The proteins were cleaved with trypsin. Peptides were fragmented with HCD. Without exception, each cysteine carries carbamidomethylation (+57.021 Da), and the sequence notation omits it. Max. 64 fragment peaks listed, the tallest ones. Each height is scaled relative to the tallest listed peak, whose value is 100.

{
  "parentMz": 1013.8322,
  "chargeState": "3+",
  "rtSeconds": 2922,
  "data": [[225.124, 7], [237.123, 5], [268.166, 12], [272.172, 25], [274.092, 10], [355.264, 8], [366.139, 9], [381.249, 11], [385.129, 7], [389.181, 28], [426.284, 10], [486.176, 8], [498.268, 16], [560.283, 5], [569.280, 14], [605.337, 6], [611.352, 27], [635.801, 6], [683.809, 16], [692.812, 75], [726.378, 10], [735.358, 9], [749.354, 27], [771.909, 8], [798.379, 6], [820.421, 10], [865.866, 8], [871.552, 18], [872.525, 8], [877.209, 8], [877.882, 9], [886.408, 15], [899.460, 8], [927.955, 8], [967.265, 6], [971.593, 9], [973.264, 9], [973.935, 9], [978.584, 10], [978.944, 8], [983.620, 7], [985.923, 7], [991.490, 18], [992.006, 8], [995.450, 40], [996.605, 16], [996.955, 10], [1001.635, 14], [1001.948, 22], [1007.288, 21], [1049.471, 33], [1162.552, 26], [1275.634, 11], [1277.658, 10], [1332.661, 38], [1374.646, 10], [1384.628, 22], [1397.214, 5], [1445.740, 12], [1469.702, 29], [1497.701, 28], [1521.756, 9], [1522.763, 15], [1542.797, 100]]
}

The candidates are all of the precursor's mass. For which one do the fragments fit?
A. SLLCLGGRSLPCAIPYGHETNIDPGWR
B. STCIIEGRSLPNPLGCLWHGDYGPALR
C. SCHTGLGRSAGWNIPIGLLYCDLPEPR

C; SCHTGLGRSAGWNIPIGLLYCDLPEPR. Count of matched b and y ions: 0 for A, 0 for B and 19 for C.

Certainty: 0.99
Explained peaks: 268.17 (int(PIG)), 272.17 (y2), 381.25 (int(IPIG)), 385.13 (b3), 486.18 (b4), 498.27 (y4), 611.35 (y5), 683.81 (b13-H2O²⁺), 692.81 (b13²⁺), 726.38 (y6), 749.35 (b14²⁺), 771.91 (y13²⁺), 886.41 (y7), 1049.47 (y8), 1162.55 (y9), 1275.63 (y10), 1277.66 (y23²⁺), 1332.66 (y11), 1384.63 (b13), 1445.74 (y12), 1469.70 (a14), 1497.70 (b14), 1542.80 (y13)